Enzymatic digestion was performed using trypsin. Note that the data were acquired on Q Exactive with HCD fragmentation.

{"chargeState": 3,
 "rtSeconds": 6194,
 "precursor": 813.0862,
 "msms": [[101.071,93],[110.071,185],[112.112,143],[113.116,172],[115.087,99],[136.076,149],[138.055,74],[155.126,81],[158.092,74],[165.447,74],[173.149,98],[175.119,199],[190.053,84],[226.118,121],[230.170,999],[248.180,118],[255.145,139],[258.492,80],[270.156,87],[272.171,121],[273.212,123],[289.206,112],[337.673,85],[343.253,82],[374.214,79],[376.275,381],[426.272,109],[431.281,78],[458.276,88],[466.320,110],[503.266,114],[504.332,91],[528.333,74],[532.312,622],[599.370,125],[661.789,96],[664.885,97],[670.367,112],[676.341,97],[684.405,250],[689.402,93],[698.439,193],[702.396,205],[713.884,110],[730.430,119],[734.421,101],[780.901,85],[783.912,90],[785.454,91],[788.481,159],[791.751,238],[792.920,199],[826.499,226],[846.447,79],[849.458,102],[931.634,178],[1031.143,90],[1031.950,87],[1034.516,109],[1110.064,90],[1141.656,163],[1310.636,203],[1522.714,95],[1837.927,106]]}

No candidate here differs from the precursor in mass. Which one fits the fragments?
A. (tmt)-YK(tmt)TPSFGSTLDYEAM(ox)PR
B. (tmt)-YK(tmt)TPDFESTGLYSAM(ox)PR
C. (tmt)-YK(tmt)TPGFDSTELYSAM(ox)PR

It's B: (tmt)-YK(tmt)TPDFESTGLYSAM(ox)PR.

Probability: 99%
Assignments:
m/z 175.12: y1
m/z 272.17: y2
m/z 426.27: b3^2
m/z 532.31: b5^2
m/z 670.37: b7^2
m/z 713.88: b8^2
m/z 792.92: b10^2
m/z 849.46: b11^2
m/z 158.09: y1-NH3
m/z 255.15: y2-NH3
m/z 676.34: y6-CH4SO
m/z 846.45: y8-CH4SO
m/z 1310.64: y12-CH4SO
m/z 1522.71: y14-CH4SO
m/z 783.91: b10-H2O^2
m/z 791.75: precursor-CH4SO^3
m/z 136.08: imm Y
m/z 230.17: tag ion